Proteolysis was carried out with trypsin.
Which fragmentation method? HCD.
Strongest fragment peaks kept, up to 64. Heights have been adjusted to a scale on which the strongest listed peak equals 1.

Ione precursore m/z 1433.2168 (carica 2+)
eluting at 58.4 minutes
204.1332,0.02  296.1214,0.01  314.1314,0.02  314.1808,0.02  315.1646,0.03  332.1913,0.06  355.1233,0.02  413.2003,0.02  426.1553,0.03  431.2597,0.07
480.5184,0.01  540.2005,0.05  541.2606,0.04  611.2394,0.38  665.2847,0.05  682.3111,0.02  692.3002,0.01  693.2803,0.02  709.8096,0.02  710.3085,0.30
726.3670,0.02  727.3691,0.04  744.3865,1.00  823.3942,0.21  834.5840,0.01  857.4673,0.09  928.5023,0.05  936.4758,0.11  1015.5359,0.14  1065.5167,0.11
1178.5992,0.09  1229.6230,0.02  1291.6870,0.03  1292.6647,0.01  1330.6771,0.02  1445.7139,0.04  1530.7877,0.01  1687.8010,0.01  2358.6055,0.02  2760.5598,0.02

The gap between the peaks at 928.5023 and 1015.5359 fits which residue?
Delta = 87.0336; match: serine (S) (residue mass 87.0320).

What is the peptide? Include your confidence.
(-17.03)-QENANAVLLELLEDTDVSAIPSEVQGK (99%)

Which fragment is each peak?
204.1332 = y2, 296.1214 = internal-PSE-H2O, 314.1314 = internal-PSE, 314.1808 = y3-H2O, 315.1646 = y3-NH3, 332.1913 = y3, 355.1233 = b3, 413.2003 = internal-PSEV, 426.1553 = b4, 431.2597 = y4, 540.2005 = b5, 541.2606 = internal-PSEVQ, 611.2394 = b6, 682.3111 = a7, 692.3002 = b7-H2O, 693.2803 = b7-NH3, 710.3085 = b7, 726.3670 = y7-H2O, 744.3865 = y7, 823.3942 = b8, 857.4673 = y8, 928.5023 = y9, 936.4758 = b9, 1015.5359 = y10, 1065.5167 = b10, 1178.5992 = b11, 1229.6230 = y12, 1291.6870 = b12, 1330.6771 = y13, 1445.7139 = y14

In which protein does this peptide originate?
Paraneoplastic antigen Ma2 (PNMA2, Q9UL42), residues 59 to 85.

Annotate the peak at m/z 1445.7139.
At m/z 1445.7139: y14, corresponding to the last 14 residues (DTDVSAIPSEVQGK), charge 1+.

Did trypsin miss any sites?
Zero missed sites.

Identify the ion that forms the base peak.
The peak at m/z 744.3865 comes from y7, that is, the last 7 residues (PSEVQGK), charge 1+.